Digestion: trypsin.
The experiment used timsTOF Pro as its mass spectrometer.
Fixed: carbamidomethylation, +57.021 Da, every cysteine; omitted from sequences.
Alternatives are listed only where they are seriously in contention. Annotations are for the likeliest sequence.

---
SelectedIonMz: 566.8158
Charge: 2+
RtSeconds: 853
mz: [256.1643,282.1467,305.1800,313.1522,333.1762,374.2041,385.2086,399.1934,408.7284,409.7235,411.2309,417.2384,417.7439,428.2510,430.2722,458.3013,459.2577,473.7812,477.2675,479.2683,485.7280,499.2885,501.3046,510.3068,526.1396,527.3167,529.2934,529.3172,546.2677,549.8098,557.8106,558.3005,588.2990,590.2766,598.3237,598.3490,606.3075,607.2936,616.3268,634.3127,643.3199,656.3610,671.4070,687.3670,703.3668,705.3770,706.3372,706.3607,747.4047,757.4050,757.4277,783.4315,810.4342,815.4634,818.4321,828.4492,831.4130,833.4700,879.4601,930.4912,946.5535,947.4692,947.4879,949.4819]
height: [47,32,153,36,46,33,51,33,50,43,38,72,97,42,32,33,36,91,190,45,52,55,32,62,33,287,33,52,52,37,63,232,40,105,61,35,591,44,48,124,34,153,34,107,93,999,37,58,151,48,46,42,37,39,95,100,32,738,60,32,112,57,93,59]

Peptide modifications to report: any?
No, there is none to report.

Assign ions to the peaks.
mz,ion
282.1467,b3-H2O
305.1800,y3
408.7284,y8-NH3²⁺
417.2384,y8²⁺
428.2510,b4
459.2577,y5-H2O
473.7812,y9²⁺
477.2675,y5
527.3167,b5
557.8106,precursor-H2O²⁺
558.3005,precursor-NH3²⁺
588.2990,y6-H2O
606.3075,y6
656.3610,b6
687.3670,y7-H2O
705.3770,y7
757.4050,b7
810.4342,b8-H2O
815.4634,y8-H2O
828.4492,b8
833.4700,y8
946.5535,y9

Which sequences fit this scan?
DALKVETASAK, probability 99%

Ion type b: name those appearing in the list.
b4, b5, b6, b7 and b8.

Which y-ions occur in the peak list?
y3, y5, y6, y7, y8 and y9.

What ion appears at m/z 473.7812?
m/z 473.7812, ion y9²⁺, the last 9 residues (LKVETASAK), charge 2+.

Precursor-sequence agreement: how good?
A theoretical m/z of 566.8141 puts the error at +3.1 ppm.